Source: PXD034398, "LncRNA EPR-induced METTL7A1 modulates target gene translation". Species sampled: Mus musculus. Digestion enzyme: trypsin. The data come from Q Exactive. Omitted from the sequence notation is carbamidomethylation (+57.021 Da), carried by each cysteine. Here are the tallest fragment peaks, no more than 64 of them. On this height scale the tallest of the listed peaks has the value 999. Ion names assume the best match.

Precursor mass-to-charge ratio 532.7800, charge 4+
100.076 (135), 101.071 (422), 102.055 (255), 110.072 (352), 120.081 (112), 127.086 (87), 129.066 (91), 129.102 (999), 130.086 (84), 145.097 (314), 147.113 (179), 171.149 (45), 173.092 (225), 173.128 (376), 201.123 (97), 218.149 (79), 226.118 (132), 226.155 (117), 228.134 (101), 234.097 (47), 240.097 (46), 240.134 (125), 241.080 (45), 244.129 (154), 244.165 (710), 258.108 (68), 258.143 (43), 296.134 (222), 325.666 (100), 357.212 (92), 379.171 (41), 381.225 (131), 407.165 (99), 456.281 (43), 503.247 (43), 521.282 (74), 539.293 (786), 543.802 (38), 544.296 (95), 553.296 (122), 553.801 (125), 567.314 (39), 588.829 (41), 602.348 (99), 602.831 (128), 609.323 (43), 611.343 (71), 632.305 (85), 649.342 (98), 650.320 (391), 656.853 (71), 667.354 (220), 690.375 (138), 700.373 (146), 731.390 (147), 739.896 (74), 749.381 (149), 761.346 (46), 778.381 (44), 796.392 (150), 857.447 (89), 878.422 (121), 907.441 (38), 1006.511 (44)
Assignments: imm. Q at 101.071; imm. E at 102.055; imm. H at 110.072; imm. F at 120.081; y(1)-18 at 129.102; y(1)-17 at 130.086; a(2) at 145.097; y(1) at 147.113; b(2) at 173.092; y(2)-18 at 226.155; internal VQ at 228.134; internal QE-18 at 240.097; internal EK-18 at 240.134; internal DK at 244.129; y(2) at 244.165; internal QE at 258.108; internal EK at 258.143; internal GTH at 296.134; b(6)^2+ at 325.666; internal VEK at 357.212; y(3) at 381.225; internal VEKV at 456.281; b(5) at 503.247; y(5)-18 at 521.282; y(5) at 539.293; b(10)-18^2+ at 544.296; b(10)^2+ at 553.296; b(10)^2+ isotope at 553.801; b(11)^2+ at 602.831; b(6)-18 at 632.305; y(6)-18 at 649.342; b(6) at 650.320; y(6) at 667.354; y(12)^2+ at 690.375; b(13)^2+ at 731.390; y(13)^2+ at 739.896; b(7) at 749.381; y(7)-18 at 778.381; y(7) at 796.392; b(8) at 878.422; y(8)-17 at 907.441; b(9) at 1006.511
Possible peptides:
1) ATDKSFVEKVVQEQGTHPK | 0.99
Mods: none | Molecular formula: C93H150N26O31 | Calculated mass: 2127.0960 Da | Intensity explained: 80% | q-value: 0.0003 | From protein: Myosin-9 (Myh9, Q8VDD5) | Taxon: Mus musculus | Observed mass: 2127.091 Da | Order taken from the database: A1-T2, D3-S5, G15-T16